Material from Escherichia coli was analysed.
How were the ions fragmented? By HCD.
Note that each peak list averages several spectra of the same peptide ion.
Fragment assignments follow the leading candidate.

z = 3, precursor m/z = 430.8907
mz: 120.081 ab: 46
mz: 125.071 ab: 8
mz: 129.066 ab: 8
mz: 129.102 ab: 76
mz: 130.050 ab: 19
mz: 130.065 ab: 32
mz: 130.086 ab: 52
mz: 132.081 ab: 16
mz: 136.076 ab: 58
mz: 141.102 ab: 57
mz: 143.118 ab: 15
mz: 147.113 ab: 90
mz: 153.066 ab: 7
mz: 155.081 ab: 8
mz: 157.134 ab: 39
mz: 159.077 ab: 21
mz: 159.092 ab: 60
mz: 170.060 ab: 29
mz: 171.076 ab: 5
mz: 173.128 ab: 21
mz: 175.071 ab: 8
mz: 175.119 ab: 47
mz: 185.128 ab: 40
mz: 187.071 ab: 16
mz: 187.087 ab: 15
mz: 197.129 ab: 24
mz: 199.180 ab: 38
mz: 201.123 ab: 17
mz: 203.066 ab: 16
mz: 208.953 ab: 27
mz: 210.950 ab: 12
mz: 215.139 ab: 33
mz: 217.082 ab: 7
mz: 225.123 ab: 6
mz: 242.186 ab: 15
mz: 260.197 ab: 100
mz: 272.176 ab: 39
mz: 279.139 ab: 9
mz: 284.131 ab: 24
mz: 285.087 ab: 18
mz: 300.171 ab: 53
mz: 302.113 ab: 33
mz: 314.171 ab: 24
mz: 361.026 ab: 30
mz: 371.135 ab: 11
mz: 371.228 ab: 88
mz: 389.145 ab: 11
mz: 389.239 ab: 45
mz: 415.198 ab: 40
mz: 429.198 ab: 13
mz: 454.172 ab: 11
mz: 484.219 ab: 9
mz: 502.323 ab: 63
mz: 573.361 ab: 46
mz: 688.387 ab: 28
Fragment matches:
147.113  y1 +K
260.197  y2 +L
389.239  y3 +E
502.323  y4 +L
573.361  y5 +A
688.387  y6 +D
300.171  b2 +IW
415.198  b3 +D
129.102  y1-H2O
130.086  y1-NH3
242.186  y2-H2O
371.228  y3-H2O
484.219  b4-H2O
272.176  a2
157.134  int AL-CO
159.077  int DA-CO
175.071  int DS-CO
185.128  int AL
187.071  int DA
203.066  int DS
217.082  int TD
302.113  int WD
314.171  int ALE
371.135  int WDS-H2O
389.145  int WDS
429.198  int DALE
159.092  Imm-W
Peptide: IWDSTDALELK 99%
PTMs: none; Calculated mass: 1289.6503 Da; Share of listed intensity explained: 62%; Bond coverage: 8 of 10; Protein match: Dihydrolipoyl dehydrogenase (lpdA, P0A9P0); Stretches of unproven order: I1-W2, S4-T5